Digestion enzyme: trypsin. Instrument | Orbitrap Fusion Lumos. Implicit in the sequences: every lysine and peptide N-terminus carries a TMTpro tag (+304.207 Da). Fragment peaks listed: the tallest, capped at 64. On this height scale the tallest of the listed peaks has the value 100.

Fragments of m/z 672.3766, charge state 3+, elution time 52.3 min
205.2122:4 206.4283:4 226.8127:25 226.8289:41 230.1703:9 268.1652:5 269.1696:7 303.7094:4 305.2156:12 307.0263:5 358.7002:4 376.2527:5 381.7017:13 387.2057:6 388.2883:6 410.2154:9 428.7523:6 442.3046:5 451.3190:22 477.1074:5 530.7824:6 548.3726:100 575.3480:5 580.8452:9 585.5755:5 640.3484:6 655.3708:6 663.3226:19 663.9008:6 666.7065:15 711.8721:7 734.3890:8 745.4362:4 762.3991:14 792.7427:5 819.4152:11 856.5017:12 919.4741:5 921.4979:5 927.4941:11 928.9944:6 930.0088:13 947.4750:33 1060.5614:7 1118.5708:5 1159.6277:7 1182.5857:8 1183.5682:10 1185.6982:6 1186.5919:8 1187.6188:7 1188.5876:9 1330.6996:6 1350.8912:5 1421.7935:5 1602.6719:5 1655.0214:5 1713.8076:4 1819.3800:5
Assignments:
| m/z | ion |
|---|---|
| 305.2156 | whole tag |
| 428.7523 | y5++ |
| 451.3190 | y1 |
| 548.3726 | y2 |
| 663.3226 | b4 |
| 666.7065 | precursor-NH3+++ |
| 734.3890 | b12++ |
| 762.3991 | b5 |
| 819.4152 | b6 |
| 856.5017 | y5 |
| 947.4750 | b7 |
| 1060.5614 | b8 |
| 1159.6277 | b9 |
| 1330.6996 | b11 |
Potential peptides:
* GGS[+27.9949]EVGQLVGNHPK (highly likely)
Elemental formula: C75[13C]14H145N21[15N]4O27 | Theoretical neutral mass: 2014.1093 Da | Intensity explained: 44% | Backbone bonds with an ion: 9 of 13 | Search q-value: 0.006 | Precursor neutral mass: 2014.108 Da | Stretches of unproven order: G1-E4, G10-N11